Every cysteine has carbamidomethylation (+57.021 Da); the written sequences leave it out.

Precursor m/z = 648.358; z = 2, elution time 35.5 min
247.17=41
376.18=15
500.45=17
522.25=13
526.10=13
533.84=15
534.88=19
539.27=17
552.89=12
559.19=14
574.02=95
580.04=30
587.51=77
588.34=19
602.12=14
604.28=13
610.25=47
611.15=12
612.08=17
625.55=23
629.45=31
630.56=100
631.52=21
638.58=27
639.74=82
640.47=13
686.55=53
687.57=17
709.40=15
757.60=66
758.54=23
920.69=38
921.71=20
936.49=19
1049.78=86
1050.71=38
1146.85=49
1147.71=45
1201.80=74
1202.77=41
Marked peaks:
  709.40 y6
  500.45 b4
  587.51 b5 +S
  639.74 prec-H2O^2
  588.34 b5 isotope
Shortlist:
1. EEIKSNGLHLR (prob. 45%)
2. M[Oxidation]FSRVIWLAR with an M+1 precursor (prob. 20%)
3. another sequence or form (prob. 35%)
Neutral mass: 1294.701 Da

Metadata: The biological material was derived from Staphylococcus aureus. Sample details: genotype: srtA deletion; treatment: albumin bait; extract: albumin pull-down. The proteins had been digested by trypsin. Measured on LTQ Orbitrap Elite (CID). Fragments were measured at unit resolution, so match them within 0.5 m/z.